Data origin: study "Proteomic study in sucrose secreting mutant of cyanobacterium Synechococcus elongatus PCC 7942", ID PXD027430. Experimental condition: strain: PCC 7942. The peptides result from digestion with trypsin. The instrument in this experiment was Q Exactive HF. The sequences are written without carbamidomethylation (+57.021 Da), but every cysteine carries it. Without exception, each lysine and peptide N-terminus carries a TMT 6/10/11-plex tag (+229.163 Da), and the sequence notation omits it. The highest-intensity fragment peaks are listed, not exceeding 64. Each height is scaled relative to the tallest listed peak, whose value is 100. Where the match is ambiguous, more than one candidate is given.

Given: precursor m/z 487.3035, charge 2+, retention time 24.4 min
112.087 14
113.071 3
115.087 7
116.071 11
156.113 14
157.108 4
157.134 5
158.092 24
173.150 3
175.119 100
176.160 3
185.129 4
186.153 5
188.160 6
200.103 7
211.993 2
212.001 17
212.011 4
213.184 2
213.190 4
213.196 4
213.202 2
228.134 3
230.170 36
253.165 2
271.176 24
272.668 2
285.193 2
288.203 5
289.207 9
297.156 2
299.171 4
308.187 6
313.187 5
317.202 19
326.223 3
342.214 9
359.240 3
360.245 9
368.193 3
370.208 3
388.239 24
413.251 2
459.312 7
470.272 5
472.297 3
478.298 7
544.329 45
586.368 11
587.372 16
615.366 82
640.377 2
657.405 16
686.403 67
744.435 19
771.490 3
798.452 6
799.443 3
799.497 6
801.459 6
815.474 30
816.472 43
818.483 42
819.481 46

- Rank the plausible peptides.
  SAVGAALR
Est. probability: 99%

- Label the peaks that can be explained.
  - 112.087: imm. R-NH3
- 157.108: y1-H2O
- 157.134: AL-CO internal
- 158.092: y1-NH3
- 175.119: y1
- 185.129: AL internal
- 200.103: GAA internal
- 228.134: AVG internal
- 230.170: cleaved tag
- 271.176: y2-NH3
- 288.203: y2
- 289.207: a1
- 299.171: AVGA internal
- 313.187: GAAL internal
- 317.202: b1
- 342.214: y3-NH3
- 359.240: y3
- 360.245: a2
- 388.239: b2
- 413.251: y4-NH3
- 459.312: a3
- 470.272: y5-NH3
- 478.298: parent-H2O++
- 544.329: b4
- 586.368: y6
- 587.372: a5
- 615.366: b5
- 640.377: y7-NH3
- 657.405: y7
- 686.403: b6

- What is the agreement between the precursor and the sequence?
  Calculated m/z: 487.3032; error: +0.5 ppm.